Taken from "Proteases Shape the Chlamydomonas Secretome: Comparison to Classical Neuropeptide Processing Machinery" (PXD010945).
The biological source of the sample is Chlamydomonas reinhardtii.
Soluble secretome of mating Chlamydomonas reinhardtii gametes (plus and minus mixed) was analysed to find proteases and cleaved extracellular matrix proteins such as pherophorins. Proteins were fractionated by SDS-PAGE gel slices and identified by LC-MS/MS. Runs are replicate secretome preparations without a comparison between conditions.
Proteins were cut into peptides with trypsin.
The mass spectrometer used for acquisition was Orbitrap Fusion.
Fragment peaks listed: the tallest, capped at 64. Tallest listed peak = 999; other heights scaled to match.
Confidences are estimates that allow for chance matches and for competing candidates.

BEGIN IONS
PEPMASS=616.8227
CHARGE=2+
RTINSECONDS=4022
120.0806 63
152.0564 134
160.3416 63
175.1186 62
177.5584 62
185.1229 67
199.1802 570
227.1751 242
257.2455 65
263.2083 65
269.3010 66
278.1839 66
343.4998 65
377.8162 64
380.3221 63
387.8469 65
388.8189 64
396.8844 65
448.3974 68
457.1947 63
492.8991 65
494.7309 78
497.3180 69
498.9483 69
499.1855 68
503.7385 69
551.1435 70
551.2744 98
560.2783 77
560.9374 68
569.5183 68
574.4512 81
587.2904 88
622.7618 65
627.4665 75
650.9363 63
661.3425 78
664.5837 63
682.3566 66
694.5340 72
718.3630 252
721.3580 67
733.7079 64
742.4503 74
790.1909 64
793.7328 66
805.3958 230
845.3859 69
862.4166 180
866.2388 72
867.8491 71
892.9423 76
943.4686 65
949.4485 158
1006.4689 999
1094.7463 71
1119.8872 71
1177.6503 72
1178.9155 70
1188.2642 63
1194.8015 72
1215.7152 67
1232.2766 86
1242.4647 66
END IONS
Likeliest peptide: LLGSGSGGGSVWR (99%)
Elemental formula: C53H85N17O17
Theoretical neutral mass: 1231.6309 Da
Intensity explained: 49%
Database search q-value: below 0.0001
Protein's organism: Chlamydomonas reinhardtii
Measured neutral mass: 1231.631 Da
Order not fixed by the main ion series: G8-W12
Identified fragments: 175.1186 (y1), 199.1802 (a2), 227.1751 (b2), 494.7309 (y11-18(2+)), 503.7385 (y11(2+)), 551.2744 (y12-18(2+)), 560.2783 (y12(2+)), 587.2904 (y5-17), 661.3425 (y6), 718.3630 (y7), 805.3958 (y8), 845.3859 (y9-17), 862.4166 (y9), 949.4485 (y10), 1006.4689 (y11)